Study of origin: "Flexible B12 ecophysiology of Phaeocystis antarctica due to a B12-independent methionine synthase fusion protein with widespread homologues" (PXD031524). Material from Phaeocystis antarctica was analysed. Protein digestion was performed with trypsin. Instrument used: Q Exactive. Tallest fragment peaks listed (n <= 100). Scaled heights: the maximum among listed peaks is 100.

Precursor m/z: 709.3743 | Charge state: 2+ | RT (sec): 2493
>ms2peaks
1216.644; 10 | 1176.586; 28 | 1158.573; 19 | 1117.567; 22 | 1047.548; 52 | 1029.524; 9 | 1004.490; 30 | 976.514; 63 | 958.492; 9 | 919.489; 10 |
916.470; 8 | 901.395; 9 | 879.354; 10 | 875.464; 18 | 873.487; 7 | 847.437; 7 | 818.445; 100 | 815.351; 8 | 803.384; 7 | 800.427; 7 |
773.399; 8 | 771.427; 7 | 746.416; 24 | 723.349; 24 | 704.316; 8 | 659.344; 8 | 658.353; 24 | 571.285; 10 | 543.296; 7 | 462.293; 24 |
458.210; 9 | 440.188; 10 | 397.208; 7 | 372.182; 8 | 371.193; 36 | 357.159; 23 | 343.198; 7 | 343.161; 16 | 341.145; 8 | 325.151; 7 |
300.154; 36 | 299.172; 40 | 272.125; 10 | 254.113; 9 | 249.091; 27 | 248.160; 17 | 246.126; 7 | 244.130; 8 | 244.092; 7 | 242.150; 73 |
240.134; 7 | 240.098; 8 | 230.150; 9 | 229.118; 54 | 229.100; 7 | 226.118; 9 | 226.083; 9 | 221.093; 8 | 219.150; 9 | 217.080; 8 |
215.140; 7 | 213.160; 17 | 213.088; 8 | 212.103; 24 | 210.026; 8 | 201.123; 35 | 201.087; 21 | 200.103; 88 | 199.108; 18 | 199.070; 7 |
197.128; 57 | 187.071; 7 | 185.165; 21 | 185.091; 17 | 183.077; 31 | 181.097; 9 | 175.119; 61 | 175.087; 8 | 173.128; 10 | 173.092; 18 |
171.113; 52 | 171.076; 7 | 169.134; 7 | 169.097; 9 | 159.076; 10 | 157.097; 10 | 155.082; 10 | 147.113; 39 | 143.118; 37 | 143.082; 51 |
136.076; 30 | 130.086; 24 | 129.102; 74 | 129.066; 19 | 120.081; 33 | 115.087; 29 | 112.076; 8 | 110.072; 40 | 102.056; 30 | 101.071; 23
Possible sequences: {"AAVEAGTPMQTLTK": 0.99}
Modified residues: none; Molecular formula: C60H104N16O21S; Error: +4.1 ppm; Share of listed intensity explained: 38%; Bonds covered: 9 of 13; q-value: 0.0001; Protein match: anthranilate phosphoribosyltransferase (PANT1444_LOCUS11811, A0A7S0HR39); Protein positions: 332-345; Measured neutral mass: 1416.734 Da
What each peak is: 147.113 y1, 248.160 y2, 462.293 y4, 818.445 y7, 919.489 y8, 976.514 y9, 1047.548 y10, 1176.586 y11, 143.082 b2, 242.150 b3, 371.193 b4, 129.102 y1-18, 130.086 y1-17, 230.150 y2-18, 800.427 y7-18, 1158.573 y11-18, 115.087 a2, 343.198 a4, 300.154 internal AVE, 357.159 internal PMQ, 458.210 internal TPMQ, 101.071 Imm-Q, 102.056 Imm-E